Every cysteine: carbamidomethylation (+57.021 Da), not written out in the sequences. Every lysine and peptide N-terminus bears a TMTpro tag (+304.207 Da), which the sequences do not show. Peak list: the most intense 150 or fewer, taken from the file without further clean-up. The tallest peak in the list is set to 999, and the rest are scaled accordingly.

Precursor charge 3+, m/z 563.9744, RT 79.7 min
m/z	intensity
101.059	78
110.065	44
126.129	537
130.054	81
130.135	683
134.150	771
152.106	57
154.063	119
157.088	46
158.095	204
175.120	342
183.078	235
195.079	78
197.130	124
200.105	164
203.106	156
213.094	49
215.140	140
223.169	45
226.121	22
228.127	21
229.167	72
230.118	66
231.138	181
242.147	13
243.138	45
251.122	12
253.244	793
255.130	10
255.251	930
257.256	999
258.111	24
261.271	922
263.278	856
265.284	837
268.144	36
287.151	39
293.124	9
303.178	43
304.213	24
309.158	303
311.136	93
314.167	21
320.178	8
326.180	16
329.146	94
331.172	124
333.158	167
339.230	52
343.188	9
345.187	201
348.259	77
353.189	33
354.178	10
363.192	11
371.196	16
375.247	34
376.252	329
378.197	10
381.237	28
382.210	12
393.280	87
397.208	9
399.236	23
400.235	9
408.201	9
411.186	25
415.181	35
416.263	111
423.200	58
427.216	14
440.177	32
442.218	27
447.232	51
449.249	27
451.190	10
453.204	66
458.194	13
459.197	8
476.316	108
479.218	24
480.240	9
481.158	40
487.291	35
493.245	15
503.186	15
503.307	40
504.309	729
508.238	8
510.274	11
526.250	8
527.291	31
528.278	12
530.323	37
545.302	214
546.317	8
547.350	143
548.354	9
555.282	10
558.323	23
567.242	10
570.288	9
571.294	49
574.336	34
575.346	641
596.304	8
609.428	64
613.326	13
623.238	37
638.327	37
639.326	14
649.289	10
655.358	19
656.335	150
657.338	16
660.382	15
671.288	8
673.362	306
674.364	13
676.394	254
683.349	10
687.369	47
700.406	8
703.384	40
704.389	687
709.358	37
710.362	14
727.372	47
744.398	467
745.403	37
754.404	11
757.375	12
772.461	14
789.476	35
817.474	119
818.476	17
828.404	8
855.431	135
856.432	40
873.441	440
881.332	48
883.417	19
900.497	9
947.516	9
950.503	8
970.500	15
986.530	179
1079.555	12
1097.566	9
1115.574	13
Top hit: AQAELEAQELQR
ID confidence: 99%
Other candidates: n/a
Formula: C65[13C]7H121N19[15N]2O25
Calculated mass: 1688.9018 Da
Bond coverage: 11 of 11
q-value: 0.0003
Observed mass: 1688.901 Da
Order not shown by the fragments: none
Ions assigned: [(134.15, "reporter ion"), (504.31, "b2"), (704.39, "b4"), (130.14, "reporter ion"), (575.35, "b3"), (126.13, "reporter ion"), (744.40, "y6"), (873.44, "y7"), (175.12, "y1"), (376.25, "b1"), (673.36, "y5"), (676.39, "a4"), (545.30, "y4"), (158.10, "y1-NH3"), (986.53, "y8"), (656.34, "y5-NH3"), (547.35, "a3"), (855.43, "y7-H2O"), (817.47, "b5"), (416.26, "y3"), (476.32, "a2"), (329.15, "internal QAE"), (311.14, "internal QAE-H2O"), (348.26, "a1"), (727.37, "y6-NH3"), (687.37, "b4-NH3"), (303.18, "y2"), (856.43, "y7-H2O isotope"), (745.40, "y6 isotope"), (789.48, "a5"), (527.29, "y4-H2O"), (399.24, "y3-NH3"), (558.32, "b3-NH3"), (655.36, "y5-H2O"), (818.48, "b5 isotope"), (657.34, "y5-NH3 isotope"), (1115.57, "y9"), (674.36, "y5 isotope"), (528.28, "y4-NH3"), (548.35, "a3 isotope"), (1097.57, "y9-H2O")]

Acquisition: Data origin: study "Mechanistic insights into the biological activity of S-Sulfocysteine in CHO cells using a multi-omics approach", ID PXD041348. The material is from Cricetulus griseus. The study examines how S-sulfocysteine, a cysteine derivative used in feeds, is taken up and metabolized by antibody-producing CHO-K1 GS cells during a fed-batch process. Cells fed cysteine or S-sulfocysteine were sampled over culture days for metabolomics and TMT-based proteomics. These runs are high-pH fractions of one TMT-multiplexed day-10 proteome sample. Sample details: run type: fraction series; strain: CHO-K1 GS; material: cells; extract: tryptic peptides, high pH reversed-phase fraction; fraction: fraction 1. Digestion was done with trypsin. Instrument for these spectra: timsTOF Pro.